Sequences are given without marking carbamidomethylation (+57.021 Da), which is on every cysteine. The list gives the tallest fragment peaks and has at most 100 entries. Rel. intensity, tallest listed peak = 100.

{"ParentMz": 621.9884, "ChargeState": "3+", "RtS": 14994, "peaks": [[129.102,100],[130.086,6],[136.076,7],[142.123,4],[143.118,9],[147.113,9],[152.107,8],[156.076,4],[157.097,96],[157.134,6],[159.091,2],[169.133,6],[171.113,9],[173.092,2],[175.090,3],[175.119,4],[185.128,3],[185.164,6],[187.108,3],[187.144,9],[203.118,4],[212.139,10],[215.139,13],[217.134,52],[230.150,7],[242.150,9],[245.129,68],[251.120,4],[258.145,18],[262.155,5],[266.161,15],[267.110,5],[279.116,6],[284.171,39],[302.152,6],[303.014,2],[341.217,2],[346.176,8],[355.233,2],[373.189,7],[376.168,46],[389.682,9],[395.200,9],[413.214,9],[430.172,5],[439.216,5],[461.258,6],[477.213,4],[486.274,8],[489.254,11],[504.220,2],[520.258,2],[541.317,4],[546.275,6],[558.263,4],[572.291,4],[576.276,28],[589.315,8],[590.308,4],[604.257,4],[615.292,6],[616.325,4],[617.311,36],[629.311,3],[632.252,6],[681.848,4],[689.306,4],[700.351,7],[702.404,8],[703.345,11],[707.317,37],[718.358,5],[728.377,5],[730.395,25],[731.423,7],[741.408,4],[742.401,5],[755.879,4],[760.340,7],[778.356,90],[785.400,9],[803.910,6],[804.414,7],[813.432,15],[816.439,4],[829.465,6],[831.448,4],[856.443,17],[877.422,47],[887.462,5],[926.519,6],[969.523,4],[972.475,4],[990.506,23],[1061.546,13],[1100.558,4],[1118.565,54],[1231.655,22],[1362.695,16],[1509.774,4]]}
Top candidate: [Carbamyl]-LTPFMLGALVAMYEHK
Probability correct: 99%
Mods: carbamylation on the N-terminus; Calculated mass: 1862.9423 Da; Cleavages seen: 15 of 15
Explained peaks: a1 129.102, y1-NH3 130.086, immonium Y 136.076, LG-CO internal 143.118, y1 147.113, b1 157.097, AL-CO internal 157.134, LG internal 171.113, AL internal 185.128, PF-CO internal 217.134, a2 230.150, LGA internal 242.150, PF internal 245.129, FM-CO internal 251.120, b2 258.145, y2-H2O 266.161, EH internal 267.110, FM internal 279.116, y2 284.171, MLG internal 302.152, GALV internal 341.217, TPF internal 346.176, LGAL internal 355.233, MLGA internal 373.189, PFM internal 376.168, y6++ 389.682, y3-H2O 395.200, y3 413.214, YEH internal 430.172, y7++ 439.216, TPFM internal 477.213, PFML internal 489.254, PFMLG internal 546.275, y4-H2O 558.263, y4 576.276, b5-H2O 615.292, y11++ 616.325, PFMLGA internal 617.311, y12++ 681.848, y5-H2O 689.306, y5 707.317, b6-H2O 728.377, y6-H2O 760.340, y6 778.356, b7-H2O 785.400, y14++ 803.910, y14++ isotope 804.414, b8-H2O 856.443, y7 877.422, b9-H2O 969.523, y8 990.506, y9 1061.546, y10-H2O 1100.558, y10 1118.565, y11 1231.655, y12 1362.695, y13 1509.774

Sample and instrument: organism=Homo sapiens. Experimental condition: material: high-grade serous ovarian tumour tissue; clinical group: high-grade serous ovarian cancer. Protease used: trypsin. Fragmentation was carried out by HCD.